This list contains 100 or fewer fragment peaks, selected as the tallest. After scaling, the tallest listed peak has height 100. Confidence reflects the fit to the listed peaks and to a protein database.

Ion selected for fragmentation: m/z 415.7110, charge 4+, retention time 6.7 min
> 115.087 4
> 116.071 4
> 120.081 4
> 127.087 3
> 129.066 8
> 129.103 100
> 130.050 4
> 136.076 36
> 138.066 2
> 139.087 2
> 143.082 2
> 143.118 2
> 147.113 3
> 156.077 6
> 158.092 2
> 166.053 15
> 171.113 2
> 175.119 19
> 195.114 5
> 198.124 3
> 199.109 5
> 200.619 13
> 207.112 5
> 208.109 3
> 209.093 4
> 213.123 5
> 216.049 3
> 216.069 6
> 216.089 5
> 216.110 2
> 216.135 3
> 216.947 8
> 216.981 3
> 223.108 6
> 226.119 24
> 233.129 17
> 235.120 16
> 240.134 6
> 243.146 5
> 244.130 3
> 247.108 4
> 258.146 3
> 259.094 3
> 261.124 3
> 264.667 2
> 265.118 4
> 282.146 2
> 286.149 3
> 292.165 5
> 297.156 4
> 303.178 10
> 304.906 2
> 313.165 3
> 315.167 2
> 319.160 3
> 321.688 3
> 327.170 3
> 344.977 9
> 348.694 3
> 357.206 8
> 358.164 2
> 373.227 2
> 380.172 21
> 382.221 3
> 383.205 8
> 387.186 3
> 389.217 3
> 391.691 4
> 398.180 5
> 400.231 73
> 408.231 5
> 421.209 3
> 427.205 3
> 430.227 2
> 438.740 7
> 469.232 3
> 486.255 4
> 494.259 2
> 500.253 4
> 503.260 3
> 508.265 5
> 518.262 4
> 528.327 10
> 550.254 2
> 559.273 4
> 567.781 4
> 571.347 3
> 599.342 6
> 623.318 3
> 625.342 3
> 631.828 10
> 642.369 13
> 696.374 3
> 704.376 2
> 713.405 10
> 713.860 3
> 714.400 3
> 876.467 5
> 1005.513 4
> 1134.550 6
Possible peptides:
1) HPYKEEYANKPQR - 99%
PTMs: none | Elemental formula: C74H110N22O22 | Precursor mass error: -1.0 ppm | Cleavages seen: 12 of 12 | Measured neutral mass: 1658.815 Da | Stretches of unproven order: none
Explained peaks:
immonium Y	136.076
y1-NH3	158.092
y1	175.119
internal-PQ-CO	198.124
y3^2	200.619
internal-PQ	226.119
internal-PY-CO	233.129
b2	235.120
internal-KE-H2O	240.134
internal-NK	243.146
internal-KE	258.146
internal-EE	259.094
internal-PY	261.124
y4^2	264.667
y2-NH3	286.149
internal-YK	292.165
y2	303.178
b5-H2O^2	319.160
y5^2	321.688
y6-NH3^2	348.694
y6^2	357.206
b3-H2O	380.172
y3-H2O	382.221
y3-NH3	383.205
internal-KEE	387.186
internal-PYK	389.217
b3	398.180
y3	400.231
internal-YKE	421.209
y7-NH3^2	430.227
y7^2	438.740
y8-H2O^2	494.259
y8^2	503.260
y12^3	508.265
internal-PYKE	518.262
y4	528.327
internal-YKEE	550.254
y9-NH3^2	559.273
y9^2	567.781
y10-NH3^2	623.318
y5-NH3	625.342
y10^2	631.828
y5	642.369
y6-NH3	696.374
y6	713.405
y7	876.467
y8	1005.513
y9	1134.550

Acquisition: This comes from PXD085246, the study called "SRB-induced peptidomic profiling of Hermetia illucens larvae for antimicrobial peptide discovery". Organism(s): Hermetia illucens. Whole larvae collected 24 h after injection were ground in liquid nitrogen and lysed in 8 M urea with protease inhibitor, sonicated and centrifuged; peptides were collected by ultrafiltration and analysed by EASY-nLC 1200 nanoLC-MS/MS on a Q Exactive HF-X. Recorded for this sample: material: whole larvae; time: fifth-instar larvae, 24 h after challenge; treatment: untreated control; extract: 8 M urea lysate, ultrafiltration filtrate (peptides). The samples were not digested with a protease. The fragmentation method was HCD, and the measurements were made on Q Exactive HF-X.